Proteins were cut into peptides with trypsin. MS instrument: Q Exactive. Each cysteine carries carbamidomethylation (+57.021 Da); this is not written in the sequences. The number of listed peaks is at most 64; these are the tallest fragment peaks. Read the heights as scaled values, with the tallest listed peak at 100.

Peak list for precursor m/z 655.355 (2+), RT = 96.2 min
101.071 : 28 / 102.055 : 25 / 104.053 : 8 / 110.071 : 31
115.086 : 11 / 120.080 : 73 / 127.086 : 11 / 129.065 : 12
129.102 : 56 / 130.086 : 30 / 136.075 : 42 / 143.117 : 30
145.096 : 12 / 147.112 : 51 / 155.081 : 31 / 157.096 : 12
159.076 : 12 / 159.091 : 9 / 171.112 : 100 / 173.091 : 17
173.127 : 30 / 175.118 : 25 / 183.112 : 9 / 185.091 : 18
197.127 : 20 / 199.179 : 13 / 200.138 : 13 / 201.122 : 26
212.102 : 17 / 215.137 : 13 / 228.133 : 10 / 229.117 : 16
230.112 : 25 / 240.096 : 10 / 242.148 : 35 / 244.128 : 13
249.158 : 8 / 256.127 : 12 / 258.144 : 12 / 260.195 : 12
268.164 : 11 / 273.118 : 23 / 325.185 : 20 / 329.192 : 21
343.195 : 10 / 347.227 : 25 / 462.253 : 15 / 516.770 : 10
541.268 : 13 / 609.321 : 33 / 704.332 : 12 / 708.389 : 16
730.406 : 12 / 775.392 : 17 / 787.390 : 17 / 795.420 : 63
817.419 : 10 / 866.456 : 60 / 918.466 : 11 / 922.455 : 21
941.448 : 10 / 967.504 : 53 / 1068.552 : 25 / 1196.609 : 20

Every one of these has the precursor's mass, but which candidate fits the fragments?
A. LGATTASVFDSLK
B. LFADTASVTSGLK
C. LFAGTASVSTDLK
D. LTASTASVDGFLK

A, LGATTASVFDSLK. The number of matched b and y ions is 14 for A, 3 for B, 3 for C and 4 for D.

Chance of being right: 99%
Fragment annotation: {"171.112": "b2", "120.080": "F immonium", "795.420": "y7", "866.456": "y8", "129.102": "y1-H2O", "967.504": "y9", "147.112": "y1", "242.148": "b3", "609.321": "y5", "155.081": "internal AT-H2O", "173.127": "internal SL-CO", "130.086": "y1-NH3", "143.117": "a2", "101.071": "internal GA-CO", "201.122": "internal SL", "230.112": "internal GAT", "347.227": "y3", "1068.552": "y10", "1196.609": "y12", "325.185": "b4-H2O", "212.102": "internal GAT-H2O", "173.091": "internal AT", "708.389": "y6", "462.253": "y4", "129.065": "internal GA", "159.076": "internal AS", "260.195": "y2", "145.096": "internal AT-CO", "258.144": "internal ASV", "343.195": "b4", "183.112": "internal SL-H2O"}